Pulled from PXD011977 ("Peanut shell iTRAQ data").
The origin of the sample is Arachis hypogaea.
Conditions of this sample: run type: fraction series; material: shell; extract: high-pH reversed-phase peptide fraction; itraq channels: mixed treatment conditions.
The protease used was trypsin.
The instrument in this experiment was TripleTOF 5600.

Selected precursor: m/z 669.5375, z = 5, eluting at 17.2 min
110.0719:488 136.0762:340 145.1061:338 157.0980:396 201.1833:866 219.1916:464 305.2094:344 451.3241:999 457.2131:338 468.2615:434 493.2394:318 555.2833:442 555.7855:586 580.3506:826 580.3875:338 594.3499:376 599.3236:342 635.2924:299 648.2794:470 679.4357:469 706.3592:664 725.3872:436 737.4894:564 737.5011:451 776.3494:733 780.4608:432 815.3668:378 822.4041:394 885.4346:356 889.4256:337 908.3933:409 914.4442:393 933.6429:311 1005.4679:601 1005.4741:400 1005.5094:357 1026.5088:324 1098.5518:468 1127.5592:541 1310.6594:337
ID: [iTRAQ8plex]-K[iTRAQ8plex]PVLPEVDAHAASGGATEPSDGGFQAAR
Conf.: about even, 60%
Neutral mass: 3342.651 Da
Fragment annotation: 706.3592 [y7], 110.0719 [imm. H], 737.5011 [b1], 780.4608 [b18³⁺], 908.3933 [y9], 1005.4741 [y10], 305.2094 [cleaved tag], 1310.6594 [b21-H2O²⁺], 933.6429 [b3]